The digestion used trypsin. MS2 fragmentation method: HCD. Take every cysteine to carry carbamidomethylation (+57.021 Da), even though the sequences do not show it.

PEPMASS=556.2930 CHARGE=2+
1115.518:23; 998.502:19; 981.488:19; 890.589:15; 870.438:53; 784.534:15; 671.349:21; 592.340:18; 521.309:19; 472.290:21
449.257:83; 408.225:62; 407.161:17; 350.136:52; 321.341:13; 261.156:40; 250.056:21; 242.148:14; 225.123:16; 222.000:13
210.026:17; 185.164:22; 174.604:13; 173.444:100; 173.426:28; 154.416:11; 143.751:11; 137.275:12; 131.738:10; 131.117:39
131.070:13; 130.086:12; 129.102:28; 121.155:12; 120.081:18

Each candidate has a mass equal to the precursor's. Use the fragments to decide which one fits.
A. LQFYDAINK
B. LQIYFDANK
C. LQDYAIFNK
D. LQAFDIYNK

C, peptide LQDYAIFNK.

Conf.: confident
Annotated peaks: 408.23 (y3) | 870.44 (y7) | 350.14 (int DYA) | 261.16 (y2) | 129.10 (y1-H2O) | 998.50 (y8) | 521.31 (y4) | 592.34 (y5) | 120.08 (F immonium) | 225.12 (b2-NH3) | 242.15 (b2) | 130.09 (y1-NH3)